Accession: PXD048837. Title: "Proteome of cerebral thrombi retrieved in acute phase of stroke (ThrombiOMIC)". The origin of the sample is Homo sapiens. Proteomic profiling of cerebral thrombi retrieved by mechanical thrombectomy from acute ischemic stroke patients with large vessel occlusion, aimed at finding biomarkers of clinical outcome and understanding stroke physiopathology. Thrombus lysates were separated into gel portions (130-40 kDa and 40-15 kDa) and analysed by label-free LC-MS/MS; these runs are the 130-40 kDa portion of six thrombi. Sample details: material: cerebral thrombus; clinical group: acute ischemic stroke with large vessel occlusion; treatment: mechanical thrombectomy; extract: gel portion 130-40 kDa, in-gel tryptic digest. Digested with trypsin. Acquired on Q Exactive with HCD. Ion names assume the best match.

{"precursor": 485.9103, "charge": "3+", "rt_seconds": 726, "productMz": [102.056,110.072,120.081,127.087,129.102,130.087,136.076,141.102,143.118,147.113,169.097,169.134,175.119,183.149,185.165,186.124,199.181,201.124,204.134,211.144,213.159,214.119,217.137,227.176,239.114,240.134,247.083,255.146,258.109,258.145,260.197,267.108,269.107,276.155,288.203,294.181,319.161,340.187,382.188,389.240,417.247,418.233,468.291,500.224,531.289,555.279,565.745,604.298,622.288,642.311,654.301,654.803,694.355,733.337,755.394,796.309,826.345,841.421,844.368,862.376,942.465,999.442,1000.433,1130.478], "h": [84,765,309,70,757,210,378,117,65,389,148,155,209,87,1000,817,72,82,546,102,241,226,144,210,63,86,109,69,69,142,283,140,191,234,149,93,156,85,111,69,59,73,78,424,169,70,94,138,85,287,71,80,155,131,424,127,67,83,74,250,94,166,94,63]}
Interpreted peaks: 102.06 imm. E; 110.07 imm. H; 129.10 y1-H2O; 130.09 y1-NH3; 147.11 y1; 185.17 a2; 186.12 y2-H2O; 204.13 y2; 213.16 b2; 319.16 y3; 382.19 int IMH; 418.23 y4; 500.22 y9++; 565.75 y10++; 604.30 y6; 622.29 y11++; 733.34 y7; 844.37 y8-H2O; 862.38 y8; 999.44 y9; 1130.48 y10
Candidates, best first:
1) LVIMHEEGEVDGK | 99%
PTMs: none | Chemical formula: C62H102N16O22S | Calculated monoisotopic mass: 1454.7075 Da | Error: +1.1 ppm | Share of listed intensity explained: 52% | Backbone bonds with an ion: 10 of 12 | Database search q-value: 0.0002 | Observed mass: 1454.709 Da | Cleavage: one end was not made by the enzyme | Residues whose order the peaks leave open: L1-V2, G8-E9